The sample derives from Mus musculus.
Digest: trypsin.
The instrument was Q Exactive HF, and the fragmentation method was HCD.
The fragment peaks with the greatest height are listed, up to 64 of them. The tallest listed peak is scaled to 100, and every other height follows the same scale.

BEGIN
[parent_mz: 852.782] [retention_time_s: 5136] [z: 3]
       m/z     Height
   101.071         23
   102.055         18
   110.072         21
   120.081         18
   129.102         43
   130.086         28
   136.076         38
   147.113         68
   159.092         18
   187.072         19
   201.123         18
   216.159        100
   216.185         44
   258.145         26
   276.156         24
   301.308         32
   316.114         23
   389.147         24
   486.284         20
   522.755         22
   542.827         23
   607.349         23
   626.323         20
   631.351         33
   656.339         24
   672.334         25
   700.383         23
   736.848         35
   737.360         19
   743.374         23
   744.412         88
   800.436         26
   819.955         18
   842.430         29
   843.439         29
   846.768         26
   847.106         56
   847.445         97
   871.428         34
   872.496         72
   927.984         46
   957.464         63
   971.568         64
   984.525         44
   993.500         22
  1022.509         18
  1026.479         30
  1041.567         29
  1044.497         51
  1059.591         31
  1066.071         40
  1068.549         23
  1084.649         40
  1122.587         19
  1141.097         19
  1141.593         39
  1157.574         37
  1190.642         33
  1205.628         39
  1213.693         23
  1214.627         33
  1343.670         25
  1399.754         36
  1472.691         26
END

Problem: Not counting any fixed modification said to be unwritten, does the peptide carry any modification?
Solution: No, nothing to report.

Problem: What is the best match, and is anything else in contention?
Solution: RQLEESVDSLGEELVQLRAQEK 99%

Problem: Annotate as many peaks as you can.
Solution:
101.07,immonium Q
102.06,immonium E
129.10,y_1-H2O
130.09,y_1-NH3
147.11,y_1
187.07,internal GE
201.12,internal SL
258.15,y_2-H2O
276.16,y_2
316.11,internal GEE
486.28,y_8^2
522.76,b_9^2
542.83,y_9^2
607.35,y_10^2
631.35,y_5
656.34,b_5
672.33,b_12^2
700.38,y_12^2
736.85,b_13^2
743.37,b_6
800.44,y_14^2
842.43,b_7
843.44,b_7+i
846.77,parent-H2O^3
847.11,parent-NH3^3
847.45,parent-NH3^3+i
872.50,y_7
957.46,b_8
971.57,y_8
1026.48,b_9-H2O
1044.50,b_9
1068.55,b_19-NH3^2
1084.65,y_9
1141.10,b_20^2
1141.59,b_20^2+i
1157.57,b_10
1205.63,b_21^2
1213.69,y_10
1399.75,y_12
1472.69,b_13

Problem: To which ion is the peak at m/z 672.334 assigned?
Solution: The identity of the m/z 672.334 peak is b_12^2: the first 12 residues (RQLEESVDSLGE), charge 2+.

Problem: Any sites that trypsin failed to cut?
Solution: 2, C-terminal to R1 and R18.